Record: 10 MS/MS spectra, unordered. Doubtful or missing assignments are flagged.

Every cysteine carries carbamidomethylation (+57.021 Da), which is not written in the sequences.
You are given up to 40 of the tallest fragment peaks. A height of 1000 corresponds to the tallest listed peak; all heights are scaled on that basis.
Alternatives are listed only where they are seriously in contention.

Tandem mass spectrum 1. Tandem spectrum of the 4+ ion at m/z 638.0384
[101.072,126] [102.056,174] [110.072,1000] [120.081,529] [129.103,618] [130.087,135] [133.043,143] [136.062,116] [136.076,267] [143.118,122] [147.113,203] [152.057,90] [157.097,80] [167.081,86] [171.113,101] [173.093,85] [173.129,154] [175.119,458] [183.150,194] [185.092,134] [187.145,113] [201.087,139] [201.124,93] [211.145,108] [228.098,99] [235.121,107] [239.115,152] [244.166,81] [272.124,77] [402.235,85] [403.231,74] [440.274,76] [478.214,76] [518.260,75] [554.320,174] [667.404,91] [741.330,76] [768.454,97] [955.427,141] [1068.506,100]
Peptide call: HTQSEDRTQVS(+79.97)DDEATLNHKR selected as M+2 (prob. 75%); or HTQS(+79.97)EDRTQVSDDEATLNHKR selected as M+2 (prob. 10%); or HTQSEDRT(+79.97)QVSDDEATLNHKR selected as M+2 (prob. 5%)
Protein: Uncharacterized protein (NCU04813, Q7S6M2) | Position in protein: 6-26
Fragment ions, taking the likeliest candidate: 101.072 immonium Q; 102.056 immonium E; 110.072 immonium H; 175.119 y1; 239.115 b2; 440.274 y3; 478.214 b8²⁺; 554.320 y4; 667.404 y5; 741.330 b13-H3PO4²⁺; 768.454 y6; 955.427 b8

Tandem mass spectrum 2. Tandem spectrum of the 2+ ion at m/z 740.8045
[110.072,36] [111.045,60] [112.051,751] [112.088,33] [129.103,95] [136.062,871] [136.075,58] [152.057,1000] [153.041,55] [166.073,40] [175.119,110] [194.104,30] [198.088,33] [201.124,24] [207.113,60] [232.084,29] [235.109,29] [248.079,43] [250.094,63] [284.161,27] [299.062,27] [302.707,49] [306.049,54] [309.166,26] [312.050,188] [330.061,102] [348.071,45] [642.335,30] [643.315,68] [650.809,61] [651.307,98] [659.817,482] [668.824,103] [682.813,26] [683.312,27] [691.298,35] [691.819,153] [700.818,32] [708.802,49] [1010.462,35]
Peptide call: RM(+15.99)S(+79.97)SFASANNGSR (prob. 25%); or RM(+15.99)SSFAS(+79.97)ANNGSR (prob. 5%); or another sequence or form (prob. 70%)
Fragment ions, taking the likeliest candidate: 112.088 immonium R-NH3; 175.119 y1; 691.819 prec-H3PO4²⁺; 708.802 prec-CH4SO²⁺; 1010.462 y10

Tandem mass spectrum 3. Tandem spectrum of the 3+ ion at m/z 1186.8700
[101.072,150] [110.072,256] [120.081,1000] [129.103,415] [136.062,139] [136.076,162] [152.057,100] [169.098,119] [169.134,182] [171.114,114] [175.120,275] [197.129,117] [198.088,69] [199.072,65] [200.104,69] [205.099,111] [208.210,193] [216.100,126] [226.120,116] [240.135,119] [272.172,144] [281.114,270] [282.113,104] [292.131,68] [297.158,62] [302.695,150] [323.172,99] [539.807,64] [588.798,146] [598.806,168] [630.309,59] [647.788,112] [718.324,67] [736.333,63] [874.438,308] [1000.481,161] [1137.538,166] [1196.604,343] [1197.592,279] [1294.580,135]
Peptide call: QSTGSGFAQSYQSAAFGSSVAGSVPVGS(+79.97)PFGNHFR selected as M+2 (prob. 60%); or another sequence or form (prob. 40%)
Fragment ions: 101.072 a1; 110.072 immonium H; 120.081 immonium F; 136.076 immonium Y; 169.134 internal-VP-CO; 171.114 internal-VA; 175.120 y1; 197.129 internal-VP; 198.088 b2-H2O; 199.072 b2-NH3; 200.104 internal-AQ; 205.099 internal-GF; 216.100 b2; 292.131 internal-YQ; 598.806 y11-H3PO4²⁺; 630.309 y5; 647.788 y11²⁺; 718.324 b8-H2O; 736.333 b8; 874.438 y7; 1000.481 y9-H3PO4; 1196.604 y11-H3PO4; 1294.580 y11

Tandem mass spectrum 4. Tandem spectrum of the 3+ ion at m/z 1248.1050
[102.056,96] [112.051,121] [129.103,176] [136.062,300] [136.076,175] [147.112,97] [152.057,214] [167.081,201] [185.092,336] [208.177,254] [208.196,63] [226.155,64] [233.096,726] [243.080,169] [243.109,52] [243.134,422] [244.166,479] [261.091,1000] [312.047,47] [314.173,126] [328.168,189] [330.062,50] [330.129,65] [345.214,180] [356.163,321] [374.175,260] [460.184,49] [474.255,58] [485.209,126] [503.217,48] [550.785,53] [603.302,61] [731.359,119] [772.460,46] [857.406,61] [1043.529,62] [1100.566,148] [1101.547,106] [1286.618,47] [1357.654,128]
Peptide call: EMIEAGGYADS(+79.97)DEDS(+79.97)EDES(+79.97)DAGEGPSKQEETPK (prob. 30%); or EMIEAGGY(+79.97)ADS(+79.97)DEDS(+79.97)EDESDAGEGPSKQEETPK (prob. 20%); or EMIEAGGY(+79.97)ADS(+79.97)DEDSEDES(+79.97)DAGEGPSKQEETPK (prob. 15%); or EMIEAGGY(+79.97)ADSDEDS(+79.97)EDES(+79.97)DAGEGPSKQEETPK (prob. 15%); or another sequence or form (prob. 20%)
Protein: Nucleolar GTP-binding protein 2 (NCU04166, Q1K6P4) | Position in protein: 257-289
Fragment ions, taking the likeliest candidate: 102.056 a1; 129.103 y1-H2O; 136.076 immonium Y; 147.112 y1; 167.081 internal-PS-H2O; 185.092 internal-PS; 226.155 y2-H2O; 233.096 a2; 243.080 b2-H2O; 243.134 internal-IE; 244.166 y2; 261.091 b2; 314.173 internal-IEA; 345.214 y3; 356.163 b3-H2O; 374.175 b3; 474.255 y4; 485.209 b4-H2O; 503.217 b4; 550.785 y10²⁺; 603.302 y5; 731.359 y6; 1043.529 y9; 1100.566 y10; 1286.618 y12; 1357.654 y13

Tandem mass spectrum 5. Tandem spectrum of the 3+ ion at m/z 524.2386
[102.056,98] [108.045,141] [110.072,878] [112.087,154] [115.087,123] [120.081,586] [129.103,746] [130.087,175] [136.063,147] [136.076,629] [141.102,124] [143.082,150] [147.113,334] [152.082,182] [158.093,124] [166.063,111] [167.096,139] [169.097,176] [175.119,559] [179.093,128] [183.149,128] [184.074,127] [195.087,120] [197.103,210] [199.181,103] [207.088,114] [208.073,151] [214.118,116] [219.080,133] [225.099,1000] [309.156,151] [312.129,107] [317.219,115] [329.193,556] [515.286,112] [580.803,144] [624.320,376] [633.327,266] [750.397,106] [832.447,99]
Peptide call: SHSMYVAGART(+79.97)PGR selected as M+1 (prob. 50%); or another sequence or form (prob. 50%)
Fragment ions: 110.072 immonium H; 112.087 immonium R-NH3; 136.076 immonium Y; 158.093 y1-NH3; 175.119 y1; 197.103 a2; 207.088 b2-H2O; 219.080 internal-SM; 225.099 b2; 312.129 b3; 329.193 y3; 515.286 y10-H3PO4²⁺; 580.803 y11-H3PO4²⁺; 624.320 y12-H3PO4²⁺

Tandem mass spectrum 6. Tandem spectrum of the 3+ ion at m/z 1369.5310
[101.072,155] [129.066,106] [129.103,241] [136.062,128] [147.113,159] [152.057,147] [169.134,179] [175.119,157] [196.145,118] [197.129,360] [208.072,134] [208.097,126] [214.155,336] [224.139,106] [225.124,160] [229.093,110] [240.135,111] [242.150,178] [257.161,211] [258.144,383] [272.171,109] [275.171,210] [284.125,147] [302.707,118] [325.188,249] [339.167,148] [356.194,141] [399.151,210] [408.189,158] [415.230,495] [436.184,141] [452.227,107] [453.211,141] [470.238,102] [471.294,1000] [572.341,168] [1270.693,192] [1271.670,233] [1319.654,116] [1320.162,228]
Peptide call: QLNNPGEDEGPIEHFS(+79.97)SDEEDDEDEDDS(+79.97)DLTPVQK selected as M+2 (prob. 25%); or QLNNPGEDEGPIEHFSS(+79.97)DEEDDEDEDDS(+79.97)DLTPVQK selected as M+2 (prob. 25%); or QLNNPGEDEGPIEHFS(+79.97)S(+79.97)DEEDDEDEDDSDLTPVQK selected as M+2 (prob. 5%); or another sequence or form (prob. 45%)
Fragment ions, taking the likeliest candidate: 101.072 a1; 129.103 y1-H2O; 147.113 y1; 169.134 internal-PV-CO; 197.129 internal-PV; 214.155 a2; 224.139 b2-H2O; 225.124 b2-NH3; 229.093 internal-NN; 242.150 b2; 257.161 y2-H2O; 258.144 y2-NH3; 275.171 y2; 284.125 internal-PGE; 325.188 internal-PVQ; 339.167 b3-NH3; 356.194 b3; 399.151 internal-PGED; 452.227 b4-H2O; 453.211 b4-NH3; 470.238 b4; 471.294 y4; 572.341 y5

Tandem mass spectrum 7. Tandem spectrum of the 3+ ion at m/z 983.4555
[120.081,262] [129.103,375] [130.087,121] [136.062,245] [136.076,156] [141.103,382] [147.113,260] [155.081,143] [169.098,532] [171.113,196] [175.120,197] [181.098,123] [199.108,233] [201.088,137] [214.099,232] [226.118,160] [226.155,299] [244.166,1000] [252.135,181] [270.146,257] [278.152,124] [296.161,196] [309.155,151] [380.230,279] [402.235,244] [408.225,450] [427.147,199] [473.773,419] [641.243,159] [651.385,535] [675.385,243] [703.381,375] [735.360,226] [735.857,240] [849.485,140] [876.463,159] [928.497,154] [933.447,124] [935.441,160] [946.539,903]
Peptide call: APTPN(+0.98)GENGKNQYTFDS(+79.97)VPPTPGPGVPK selected as M+1 (prob. 40%); or APTPNGEN(+0.98)GKNQYTFDS(+79.97)VPPTPGPGVPK selected as M+1 (prob. 30%); or APTPNGENGKN(+0.98)QYTFDS(+79.97)VPPTPGPGVPK selected as M+1 (prob. 10%); or another sequence or form (prob. 20%)
Protein: ribose-phosphate diphosphokinase (NCU01786, Q1K4Q8) | Position in protein: 117-144
Fragment ions, taking the likeliest candidate: 120.081 immonium F; 129.103 y1-H2O; 130.087 y1-NH3; 136.076 immonium Y; 141.103 a2; 147.113 y1; 155.081 internal-PG; 169.098 b2; 171.113 internal-PT-CO; 181.098 internal-PT-H2O; 199.108 internal-PT; 226.155 y2-H2O; 244.166 y2; 252.135 b3-H2O; 270.146 b3; 278.152 internal-PTP-H2O; 296.161 internal-PTP; 309.155 internal-PGPG; 408.225 internal-PGPGV; 473.773 y10²⁺; 651.385 y7; 849.485 y9; 946.539 y10

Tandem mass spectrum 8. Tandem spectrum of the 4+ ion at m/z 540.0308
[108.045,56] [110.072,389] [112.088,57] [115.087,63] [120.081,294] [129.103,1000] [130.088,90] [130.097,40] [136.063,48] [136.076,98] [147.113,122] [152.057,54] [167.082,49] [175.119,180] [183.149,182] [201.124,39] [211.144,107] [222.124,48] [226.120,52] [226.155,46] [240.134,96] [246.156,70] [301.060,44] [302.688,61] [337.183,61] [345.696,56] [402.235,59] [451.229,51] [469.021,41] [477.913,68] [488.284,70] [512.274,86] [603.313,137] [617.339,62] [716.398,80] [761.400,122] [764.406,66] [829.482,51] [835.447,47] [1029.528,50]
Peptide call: EKPLPS(+79.97)PGKLGHAFSNLQR selected as M+1 (prob. 90%)
Mods: phosphorylation on S6 | Protein: HbrB-like protein (NCU01542, Q7RWZ2) | Position in protein: 421-439
Fragment ions: 110.072 immonium H; 112.088 immonium R-NH3; 120.081 immonium F; 175.119 y1; 240.134 b2-H2O; 337.183 b3-H2O; 617.339 y5; 764.406 y6; 835.447 y7; 1029.528 y9

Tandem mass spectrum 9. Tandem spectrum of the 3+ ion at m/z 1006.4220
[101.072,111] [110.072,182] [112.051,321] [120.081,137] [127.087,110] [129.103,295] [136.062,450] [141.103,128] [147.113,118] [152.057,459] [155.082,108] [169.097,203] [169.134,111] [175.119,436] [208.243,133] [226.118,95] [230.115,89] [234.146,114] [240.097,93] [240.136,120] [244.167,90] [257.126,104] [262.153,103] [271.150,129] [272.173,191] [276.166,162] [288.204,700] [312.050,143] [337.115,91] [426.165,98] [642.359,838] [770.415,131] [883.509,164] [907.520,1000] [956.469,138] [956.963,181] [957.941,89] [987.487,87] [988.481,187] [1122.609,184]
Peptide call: RNS(+79.97)GDGNEDSSAGSGMAGM(+15.99)QQLQPAADIR selected as M+1 (prob. 20%); or RNS(+79.97)GDGNEDSSAGSGM(+15.99)AGMQQLQPAADIR selected as M+1 (prob. 15%); or RNSGDGNEDS(+79.97)SAGSGM(+15.99)AGMQQLQPAADIR selected as M+1 (prob. 10%); or RNSGDGNEDSS(+79.97)AGSGM(+15.99)AGMQQLQPAADIR selected as M+1 (prob. 5%); or another sequence or form (prob. 50%)
Fragment ions, taking the likeliest candidate: 101.072 immonium Q; 175.119 y1; 240.136 internal-PAA; 271.150 b2; 288.204 y2; 642.359 y6; 770.415 y7; 883.509 y8

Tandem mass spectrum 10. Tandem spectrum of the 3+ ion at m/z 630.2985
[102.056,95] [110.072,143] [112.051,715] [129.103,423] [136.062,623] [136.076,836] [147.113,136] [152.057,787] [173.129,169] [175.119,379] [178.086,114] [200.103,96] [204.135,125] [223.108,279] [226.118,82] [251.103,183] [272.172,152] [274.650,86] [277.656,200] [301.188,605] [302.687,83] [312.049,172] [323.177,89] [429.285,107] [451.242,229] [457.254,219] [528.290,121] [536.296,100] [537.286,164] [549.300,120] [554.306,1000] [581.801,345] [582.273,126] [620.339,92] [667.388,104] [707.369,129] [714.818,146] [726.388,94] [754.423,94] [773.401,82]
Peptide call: KGPGSVASSATS(+79.97)ASATSSVR selected as M+1 (prob. 15%); or KGPGS(+79.97)VASSATSASATSSVR selected as M+1 (prob. 10%); or KGPGSVAS(+79.97)SATSASATSSVR selected as M+1 (prob. 10%); or KGPGSVASSAT(+79.97)SASATSSVR selected as M+1 (prob. 10%); or another sequence or form (prob. 55%)
Fragment ions, taking the likeliest candidate: 175.119 y1; 323.177 b4-NH3; 549.300 y5; 620.339 y6; 707.369 y7

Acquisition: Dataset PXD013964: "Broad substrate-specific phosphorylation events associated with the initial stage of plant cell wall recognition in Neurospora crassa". The origin of the sample is Neurospora crassa. Proteins were cut into peptides with trypsin. Mass spectrometer: Q Exactive.